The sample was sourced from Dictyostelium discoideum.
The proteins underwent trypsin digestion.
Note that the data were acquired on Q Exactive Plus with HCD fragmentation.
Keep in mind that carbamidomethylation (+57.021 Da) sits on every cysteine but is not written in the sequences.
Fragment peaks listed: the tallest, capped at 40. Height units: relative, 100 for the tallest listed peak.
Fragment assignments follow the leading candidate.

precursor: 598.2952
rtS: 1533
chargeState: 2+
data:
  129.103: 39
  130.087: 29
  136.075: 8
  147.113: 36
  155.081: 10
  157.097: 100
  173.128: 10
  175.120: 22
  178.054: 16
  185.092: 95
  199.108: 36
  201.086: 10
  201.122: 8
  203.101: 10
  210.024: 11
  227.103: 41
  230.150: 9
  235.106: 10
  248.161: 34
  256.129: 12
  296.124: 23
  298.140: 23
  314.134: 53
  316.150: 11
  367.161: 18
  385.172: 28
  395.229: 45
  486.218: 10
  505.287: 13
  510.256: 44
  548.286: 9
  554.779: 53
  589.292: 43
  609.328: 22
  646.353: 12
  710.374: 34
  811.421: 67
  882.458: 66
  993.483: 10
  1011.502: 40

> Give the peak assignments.
  147.11 y1 +K
  248.16 y2 +T
  395.23 y3 +F
  510.26 y4 +D
  609.33 y5 +V
  710.37 y6 +T
  811.42 y7 +T
  882.46 y8 +A
  1011.50 y9 +E
  554.78 y10++ +P
  185.09 b2 +SP
  314.13 b3 +E
  385.17 b4 +A
  486.22 b5 +T
  129.10 y1-H2O
  130.09 y1-NH3
  230.15 y2-H2O
  993.48 y9-H2O
  296.12 b3-H2O
  367.16 b4-H2O
  157.10 a2
  589.29 p-H2O++
  173.13 int TV-CO
  199.11 int PE-CO
  201.09 int EA
  201.12 int TV
  203.10 int TT
  227.10 int PE
  298.14 int PEA
  316.15 int TVD

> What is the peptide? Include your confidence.
SPEATTVDFTK
Probability correct: 99%
Competing matches: none

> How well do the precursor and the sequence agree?
Theoretical m/z = 598.2957, thus error = -0.8 ppm.

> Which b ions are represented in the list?
b2, b3, b4 and b5.

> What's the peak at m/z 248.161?
Assignment for m/z 248.161: y2, i.e. the last 2 residues (TK), charge 1+.